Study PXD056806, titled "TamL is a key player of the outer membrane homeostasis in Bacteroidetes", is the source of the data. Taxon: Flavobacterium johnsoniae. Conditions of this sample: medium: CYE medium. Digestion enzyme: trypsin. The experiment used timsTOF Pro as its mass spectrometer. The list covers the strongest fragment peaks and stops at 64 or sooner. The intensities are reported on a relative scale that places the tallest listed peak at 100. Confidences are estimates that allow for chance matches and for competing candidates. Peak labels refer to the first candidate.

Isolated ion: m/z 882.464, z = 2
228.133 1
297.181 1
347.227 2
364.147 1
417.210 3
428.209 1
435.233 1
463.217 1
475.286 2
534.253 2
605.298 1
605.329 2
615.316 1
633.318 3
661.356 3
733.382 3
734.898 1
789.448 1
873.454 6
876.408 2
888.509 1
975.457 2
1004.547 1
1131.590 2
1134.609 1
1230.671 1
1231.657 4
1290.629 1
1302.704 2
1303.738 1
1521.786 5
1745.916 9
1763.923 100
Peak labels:
347.227: y3+
463.217: b4+
475.286: y4+
534.253: b5+
605.329: a6+
615.316: b6-H2O+
633.318: b6+
661.356: y6+
789.448: y7+
873.454: parent-H2O++
876.408: b8+
888.509: y8+
1131.590: y10+
1230.671: y11+
1521.786: y14+
1763.923: parent+
First choice: ELGYAVQDVKGEQLSK - 99%
Modified residues: none; Chemical formula: C77H126N20O27; Calculated monoisotopic mass: 1762.9101 Da; Share of listed intensity explained: 80%; Cleavages seen: 9 of 15; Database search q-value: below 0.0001; Source protein: TonB-linked outer membrane protein, SusC/RagA family (SAMN05444388_10231, A0A1M5IDF3); Position in protein: 111-126; Protein's organism: Flavobacterium johnsoniae; Order not fixed by the main ion series: E1-L2, G3-Y4, Q7-D8, G11-E12, L14-K16